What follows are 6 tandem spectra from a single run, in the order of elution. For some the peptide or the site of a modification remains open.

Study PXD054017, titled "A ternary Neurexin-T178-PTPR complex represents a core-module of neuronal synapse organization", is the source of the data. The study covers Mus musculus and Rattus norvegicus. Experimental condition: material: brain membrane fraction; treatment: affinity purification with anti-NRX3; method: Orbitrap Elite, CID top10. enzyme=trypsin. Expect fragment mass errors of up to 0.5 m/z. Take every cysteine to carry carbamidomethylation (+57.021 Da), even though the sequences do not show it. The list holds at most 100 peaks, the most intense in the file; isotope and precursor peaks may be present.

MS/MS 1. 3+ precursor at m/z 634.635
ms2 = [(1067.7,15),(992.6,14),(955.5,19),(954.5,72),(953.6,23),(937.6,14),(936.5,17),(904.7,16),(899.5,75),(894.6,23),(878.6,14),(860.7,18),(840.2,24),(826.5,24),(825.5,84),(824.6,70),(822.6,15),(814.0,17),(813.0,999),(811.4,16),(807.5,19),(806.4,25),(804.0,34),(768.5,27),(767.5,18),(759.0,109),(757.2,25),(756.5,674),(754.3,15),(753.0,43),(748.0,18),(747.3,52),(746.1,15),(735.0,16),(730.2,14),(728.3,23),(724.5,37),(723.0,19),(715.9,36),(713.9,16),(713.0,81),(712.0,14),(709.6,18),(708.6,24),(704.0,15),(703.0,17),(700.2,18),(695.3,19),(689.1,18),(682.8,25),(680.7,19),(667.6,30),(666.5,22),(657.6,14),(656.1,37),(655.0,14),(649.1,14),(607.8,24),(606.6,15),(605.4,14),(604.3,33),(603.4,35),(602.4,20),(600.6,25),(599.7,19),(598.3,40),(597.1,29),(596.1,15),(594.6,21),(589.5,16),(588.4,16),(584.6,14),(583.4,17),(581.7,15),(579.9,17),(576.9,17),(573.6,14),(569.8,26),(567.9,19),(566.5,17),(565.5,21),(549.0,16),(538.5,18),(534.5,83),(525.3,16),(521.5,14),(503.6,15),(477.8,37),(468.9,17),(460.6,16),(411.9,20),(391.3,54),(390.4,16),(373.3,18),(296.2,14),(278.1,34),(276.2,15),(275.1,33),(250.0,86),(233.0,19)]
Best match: NYISNSAQSN[Deamidated]GTLM[Oxidation]KEK [likely]; else NYISNSAQ[Deamidated]SNGTLM[Oxidation]KEK [long shot]; else NYISN[Deamidated]SAQSNGTLM[Oxidation]KEK [long shot]
Ion assignments (best match): 813.0 is y15(2+); 756.5 is y14(2+); 250.0 is a2; 713.0 is y13(2+); 391.3 is b3; 656.1 is y12(2+); 278.1 is b2; 894.6 is y16(2+); 411.9 is y7(2+)

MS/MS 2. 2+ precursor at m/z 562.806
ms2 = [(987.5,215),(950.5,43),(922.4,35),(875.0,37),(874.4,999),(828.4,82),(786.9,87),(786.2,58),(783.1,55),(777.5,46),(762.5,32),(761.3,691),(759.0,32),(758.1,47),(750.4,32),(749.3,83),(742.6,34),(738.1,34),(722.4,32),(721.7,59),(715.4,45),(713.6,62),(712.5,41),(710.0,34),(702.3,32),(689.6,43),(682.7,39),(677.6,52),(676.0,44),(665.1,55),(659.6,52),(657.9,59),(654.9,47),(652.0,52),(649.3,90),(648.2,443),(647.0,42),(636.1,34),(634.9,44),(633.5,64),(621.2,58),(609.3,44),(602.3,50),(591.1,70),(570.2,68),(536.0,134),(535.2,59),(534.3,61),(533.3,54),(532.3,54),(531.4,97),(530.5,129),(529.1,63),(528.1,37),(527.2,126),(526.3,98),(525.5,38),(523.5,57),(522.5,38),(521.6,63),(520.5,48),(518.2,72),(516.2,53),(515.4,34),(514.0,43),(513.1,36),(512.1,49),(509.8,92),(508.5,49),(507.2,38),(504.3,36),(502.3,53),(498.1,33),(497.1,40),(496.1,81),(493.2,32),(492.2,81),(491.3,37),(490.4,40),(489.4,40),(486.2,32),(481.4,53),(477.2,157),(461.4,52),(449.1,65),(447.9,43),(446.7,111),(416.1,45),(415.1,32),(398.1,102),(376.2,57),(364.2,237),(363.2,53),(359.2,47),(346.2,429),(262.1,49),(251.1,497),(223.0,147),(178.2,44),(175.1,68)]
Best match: HLIIGVSS[Formyl]DR [toss-up]; else HLIIGVS[Formyl]SDR [toss-up]
Ion assignments (best match): 874.4 is y8; 761.3 is y7; 251.1 is b2; 648.2 is y6; 346.2 is b3-18; 364.2 is b3; 987.5 is y9; 477.2 is b4; 223.0 is a2; 649.3 is y6+i; 492.2 is y4; 175.1 is y1; 534.3 is b5; 950.5 is b9; 493.2 is y4+i; 762.5 is y7+i

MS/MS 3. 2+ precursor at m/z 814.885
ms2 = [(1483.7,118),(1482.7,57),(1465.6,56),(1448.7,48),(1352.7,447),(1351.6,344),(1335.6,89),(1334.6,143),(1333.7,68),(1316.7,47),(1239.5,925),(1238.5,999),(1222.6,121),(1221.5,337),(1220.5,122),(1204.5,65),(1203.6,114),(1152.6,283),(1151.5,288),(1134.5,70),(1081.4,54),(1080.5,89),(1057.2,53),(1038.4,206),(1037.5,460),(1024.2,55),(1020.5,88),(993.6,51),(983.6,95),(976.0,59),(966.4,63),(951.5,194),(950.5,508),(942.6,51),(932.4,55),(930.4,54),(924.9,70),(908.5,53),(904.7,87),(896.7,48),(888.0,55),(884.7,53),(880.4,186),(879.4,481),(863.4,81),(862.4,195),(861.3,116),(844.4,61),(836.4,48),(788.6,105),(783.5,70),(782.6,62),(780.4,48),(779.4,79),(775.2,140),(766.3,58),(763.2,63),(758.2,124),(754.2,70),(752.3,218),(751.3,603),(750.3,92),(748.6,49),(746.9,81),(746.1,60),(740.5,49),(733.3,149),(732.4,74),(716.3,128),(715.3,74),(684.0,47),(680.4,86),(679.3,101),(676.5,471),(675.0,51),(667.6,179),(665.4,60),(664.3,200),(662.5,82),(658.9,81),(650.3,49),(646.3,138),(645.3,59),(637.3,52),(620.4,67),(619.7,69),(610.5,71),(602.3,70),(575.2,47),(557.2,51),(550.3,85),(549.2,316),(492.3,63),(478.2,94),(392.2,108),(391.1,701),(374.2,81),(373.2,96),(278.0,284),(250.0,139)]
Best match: NYISNSAQSN[Deamidated]GTLMK [near certain]
Ion assignments: 1238.5 is y12; 1239.5 is y12+i; 391.1 is b3 or y3; 751.3 is y7; 950.5 is y9; 879.4 is y8; 676.5 is y13(2+); 1037.5 is y10; 1351.6 is y13; 1221.5 is y12-17 or b12-17; 549.2 is y5; 1151.5 is y11; 278.0 is b2 or y2; 752.3 is y7+i; 1038.4 is y10+i; 664.3 is y6; 862.4 is y8-17; 951.5 is y9+i; 880.4 is y8+i; 733.3 is b7-17 or y7-18; 1334.6 is b13-17 or y13-17; 250.0 is a2; 646.3 is y6-18; 1220.5 is y12-18 or b12-18; 861.3 is b8-17 or y8-18; 679.3 is b6; 373.2 is y3-18 or b3-18; 478.2 is b4; 750.3 is b7; 1080.5 is b10; 550.3 is y5+i; 863.4 is y8-17+i; 732.4 is b7-18; 1134.5 is y11-17; 619.7 is y12(2+); 492.3 is y4; 665.4 is y6+i; 1482.7 is b14; 1465.6 is b14-17; 932.4 is y9-18; 1081.4 is b10+i; 575.2 is b5-17

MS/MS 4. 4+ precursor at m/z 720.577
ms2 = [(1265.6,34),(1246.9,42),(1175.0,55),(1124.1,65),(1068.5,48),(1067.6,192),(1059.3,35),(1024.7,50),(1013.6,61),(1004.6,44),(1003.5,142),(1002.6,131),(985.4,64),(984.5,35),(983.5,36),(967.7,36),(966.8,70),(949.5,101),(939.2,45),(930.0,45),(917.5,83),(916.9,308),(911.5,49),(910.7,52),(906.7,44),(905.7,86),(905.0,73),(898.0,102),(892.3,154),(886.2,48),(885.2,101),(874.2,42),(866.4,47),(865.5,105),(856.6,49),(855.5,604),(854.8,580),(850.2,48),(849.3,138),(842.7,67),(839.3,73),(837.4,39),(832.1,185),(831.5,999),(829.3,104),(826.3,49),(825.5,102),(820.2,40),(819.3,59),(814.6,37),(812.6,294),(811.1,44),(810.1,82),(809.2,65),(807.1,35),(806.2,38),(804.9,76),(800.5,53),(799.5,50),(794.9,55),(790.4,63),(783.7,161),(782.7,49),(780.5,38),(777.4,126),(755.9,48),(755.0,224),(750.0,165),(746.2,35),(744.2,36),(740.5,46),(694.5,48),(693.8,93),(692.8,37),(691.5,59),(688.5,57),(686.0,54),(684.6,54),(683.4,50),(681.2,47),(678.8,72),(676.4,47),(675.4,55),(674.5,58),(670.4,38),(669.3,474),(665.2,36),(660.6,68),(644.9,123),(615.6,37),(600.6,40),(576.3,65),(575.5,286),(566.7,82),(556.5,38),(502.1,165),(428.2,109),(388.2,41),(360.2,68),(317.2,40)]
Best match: MGQAGSTISNSHAQPFDFPDDSQN[Deamidated]AKK [long shot]; else MGQAGSTISNSHAQ[Deamidated]PFDFPDDSQNAKK [long shot]; else MGQAGSTISNSHAQPFDFPDDSQ[Deamidated]NAKK [long shot]; else MGQAGSTISN[Deamidated]SHAQPFDFPDDSQNAKK [long shot]
Ion assignments (best match): 831.5 is y23(3+); 854.8 is y15(2+); 916.9 is y26(3+); 812.6 is y22(3+); 1067.6 is y19(2+); 750.0 is y20(3+); 783.7 is y21(3+); 1003.5 is y9; 428.2 is b5-17; 865.5 is b17(2+); 898.0 is y25(3+); 1124.1 is y20(2+); 1004.6 is y9+i; 388.2 is b4; 317.2 is b3; 1265.6 is y11

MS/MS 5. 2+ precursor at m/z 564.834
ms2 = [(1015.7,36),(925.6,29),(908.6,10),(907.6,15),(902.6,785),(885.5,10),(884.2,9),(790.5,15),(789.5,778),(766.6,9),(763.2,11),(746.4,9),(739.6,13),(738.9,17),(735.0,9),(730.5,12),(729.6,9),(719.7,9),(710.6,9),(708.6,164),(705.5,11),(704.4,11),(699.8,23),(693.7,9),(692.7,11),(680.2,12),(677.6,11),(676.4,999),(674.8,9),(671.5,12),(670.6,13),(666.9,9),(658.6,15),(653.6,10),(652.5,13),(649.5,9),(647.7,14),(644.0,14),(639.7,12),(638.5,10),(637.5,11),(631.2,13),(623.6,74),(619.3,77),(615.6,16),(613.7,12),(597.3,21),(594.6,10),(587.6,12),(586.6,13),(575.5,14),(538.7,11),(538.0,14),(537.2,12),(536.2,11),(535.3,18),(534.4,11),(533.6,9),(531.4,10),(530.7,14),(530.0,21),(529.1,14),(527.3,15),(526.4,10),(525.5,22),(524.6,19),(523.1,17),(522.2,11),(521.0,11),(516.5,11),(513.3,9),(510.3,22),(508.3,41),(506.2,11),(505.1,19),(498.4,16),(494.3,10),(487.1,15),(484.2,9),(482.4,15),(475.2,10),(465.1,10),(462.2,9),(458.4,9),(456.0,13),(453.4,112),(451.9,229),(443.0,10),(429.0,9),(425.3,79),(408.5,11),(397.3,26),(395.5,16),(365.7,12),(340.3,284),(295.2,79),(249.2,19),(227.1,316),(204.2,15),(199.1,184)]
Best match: ILIIGNS[Formyl]SVGK [very likely]
Ion assignments: 676.4 is y7; 902.6 is y9; 789.5 is y8; 227.1 is b2; 340.3 is b3; 451.9 is y9(2+); 199.1 is a2; 453.4 is b4; 425.3 is a4; 619.3 is y6; 508.3 is y10(2+); 1015.7 is y10; 925.6 is b9; 510.3 is b5; 790.5 is y8+i

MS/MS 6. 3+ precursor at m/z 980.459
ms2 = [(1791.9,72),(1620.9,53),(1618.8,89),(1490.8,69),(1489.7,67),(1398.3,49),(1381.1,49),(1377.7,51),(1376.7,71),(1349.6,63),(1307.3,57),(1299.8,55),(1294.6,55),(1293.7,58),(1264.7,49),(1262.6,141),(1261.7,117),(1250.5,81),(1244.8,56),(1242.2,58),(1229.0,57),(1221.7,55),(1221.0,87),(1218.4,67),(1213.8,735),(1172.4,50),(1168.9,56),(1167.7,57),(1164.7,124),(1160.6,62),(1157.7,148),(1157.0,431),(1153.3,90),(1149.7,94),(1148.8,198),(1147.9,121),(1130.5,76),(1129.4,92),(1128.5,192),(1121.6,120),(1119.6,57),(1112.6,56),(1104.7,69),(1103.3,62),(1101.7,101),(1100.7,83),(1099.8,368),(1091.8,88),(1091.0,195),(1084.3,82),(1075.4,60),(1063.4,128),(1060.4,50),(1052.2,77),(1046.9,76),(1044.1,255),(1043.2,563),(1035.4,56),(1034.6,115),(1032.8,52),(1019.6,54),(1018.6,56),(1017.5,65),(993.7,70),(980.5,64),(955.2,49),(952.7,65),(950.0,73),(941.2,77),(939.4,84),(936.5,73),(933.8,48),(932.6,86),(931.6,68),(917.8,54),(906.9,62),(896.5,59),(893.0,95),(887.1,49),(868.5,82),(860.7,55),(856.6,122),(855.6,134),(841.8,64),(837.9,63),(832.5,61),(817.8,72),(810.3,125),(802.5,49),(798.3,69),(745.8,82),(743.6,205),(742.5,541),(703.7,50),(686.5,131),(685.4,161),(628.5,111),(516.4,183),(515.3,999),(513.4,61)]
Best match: no peptide assigned